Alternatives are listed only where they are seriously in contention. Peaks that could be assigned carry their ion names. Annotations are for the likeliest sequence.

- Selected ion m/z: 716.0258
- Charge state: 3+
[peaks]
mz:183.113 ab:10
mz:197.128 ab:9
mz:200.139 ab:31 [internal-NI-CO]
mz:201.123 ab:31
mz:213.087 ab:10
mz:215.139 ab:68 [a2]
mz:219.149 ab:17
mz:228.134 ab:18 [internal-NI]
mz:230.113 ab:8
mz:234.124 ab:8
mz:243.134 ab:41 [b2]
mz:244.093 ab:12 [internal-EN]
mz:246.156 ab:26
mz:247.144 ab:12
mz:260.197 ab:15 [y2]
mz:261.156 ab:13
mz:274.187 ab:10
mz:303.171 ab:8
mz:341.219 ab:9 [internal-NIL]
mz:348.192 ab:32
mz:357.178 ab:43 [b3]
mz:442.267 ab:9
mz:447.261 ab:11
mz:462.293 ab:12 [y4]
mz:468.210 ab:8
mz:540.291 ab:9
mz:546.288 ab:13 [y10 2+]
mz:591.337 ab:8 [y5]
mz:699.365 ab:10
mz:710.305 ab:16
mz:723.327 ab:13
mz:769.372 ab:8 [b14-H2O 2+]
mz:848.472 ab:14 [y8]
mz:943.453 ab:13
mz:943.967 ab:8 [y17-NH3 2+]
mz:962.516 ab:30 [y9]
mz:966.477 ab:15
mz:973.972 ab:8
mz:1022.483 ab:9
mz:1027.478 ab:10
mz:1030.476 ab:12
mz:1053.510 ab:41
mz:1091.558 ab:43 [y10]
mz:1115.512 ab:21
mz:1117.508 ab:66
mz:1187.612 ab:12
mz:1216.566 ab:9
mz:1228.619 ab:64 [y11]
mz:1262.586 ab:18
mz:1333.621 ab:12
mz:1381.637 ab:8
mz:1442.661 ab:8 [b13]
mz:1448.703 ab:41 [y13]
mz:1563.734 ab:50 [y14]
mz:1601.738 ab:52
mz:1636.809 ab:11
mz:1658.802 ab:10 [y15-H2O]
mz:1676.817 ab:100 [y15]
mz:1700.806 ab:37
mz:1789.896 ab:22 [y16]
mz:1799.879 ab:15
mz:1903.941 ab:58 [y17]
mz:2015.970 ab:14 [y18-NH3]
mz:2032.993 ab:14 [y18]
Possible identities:
#1 LENILN[+0.9840]GYHENSGIETTLK (0.98)
Molecular formula: C93H148N24O34; Calculated mass: 2145.0590 Da; Bond coverage: 14 of 18; Organism: Saccharomyces cerevisiae; Residues the ladder does not order: G7-Y8, S12-G13, L18-K19

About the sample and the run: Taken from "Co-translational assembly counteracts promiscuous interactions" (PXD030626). This one is from Saccharomyces cerevisiae. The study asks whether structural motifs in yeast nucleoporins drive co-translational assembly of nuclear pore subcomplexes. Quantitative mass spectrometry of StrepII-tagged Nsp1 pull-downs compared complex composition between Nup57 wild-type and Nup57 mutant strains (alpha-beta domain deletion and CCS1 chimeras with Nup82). The sample: material: affinity pull-down eluate. Protease for the digest: trypsin. What were the spectra measured on? Orbitrap Fusion Lumos. Multiply charged fragments may be listed at their singly charged m/z, since the data were charge-deconvoluted.